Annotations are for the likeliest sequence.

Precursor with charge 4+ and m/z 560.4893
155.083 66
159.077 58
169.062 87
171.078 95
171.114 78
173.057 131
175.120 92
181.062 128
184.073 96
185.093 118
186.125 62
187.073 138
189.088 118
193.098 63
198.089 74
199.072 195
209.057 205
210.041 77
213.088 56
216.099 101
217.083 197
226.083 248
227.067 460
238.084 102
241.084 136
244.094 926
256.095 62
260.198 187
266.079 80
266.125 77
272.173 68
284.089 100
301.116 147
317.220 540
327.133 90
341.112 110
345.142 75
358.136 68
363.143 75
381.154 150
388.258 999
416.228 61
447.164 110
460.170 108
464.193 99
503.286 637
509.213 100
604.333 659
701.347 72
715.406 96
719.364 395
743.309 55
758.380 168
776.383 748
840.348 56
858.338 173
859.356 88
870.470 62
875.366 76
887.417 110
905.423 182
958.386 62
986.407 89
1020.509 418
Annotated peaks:
y(2)+ +LK	260.198
y(3)+ +G	317.220
y(4)+ +A	388.258
y(5)+ +D	503.286
y(6)+ +T	604.333
y(7)+ +D	719.364
y(8)+ +G	776.383
y(9)+ +E	905.423
b(2)+ +DQ	244.094
b(3)+ +G	301.116
b(4)+ +G	358.136
y(7)-H2O+	701.347
y(9)-H2O+	887.417
b(2)-H2O+	226.083
b(2)-NH3+	227.067
b(3)-NH3+	284.089
b(4)-NH3+	341.112
a(2)+	216.099
int(EG-CO)	159.077
int(EG-H2O)	169.062
int(GL)	171.114
int(GD)	173.057
int(EG)	187.073
int(DT-CO)	189.088
int(DT-H2O)	199.072
int(DT)	217.083
int(TDAG)	345.142
Best match: DQGGYTM[+15.9949]H[+57.0215]QDQEGDTDAGLK
Probability: 45%
Alternative assignments: DQGGYTM[+15.9949]HQD[+57.0215]QEGDTDAGLK (20%); other (35%)

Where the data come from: In terms of species, the sample is from Homo sapiens. Sample conditions: material: postmortem brain; clinical group: progressive supranuclear palsy; treatment: pull-down with T18 anti-misfolded tau antibody. The enzyme used for digestion was trypsin. Setup: Q Exactive, HCD.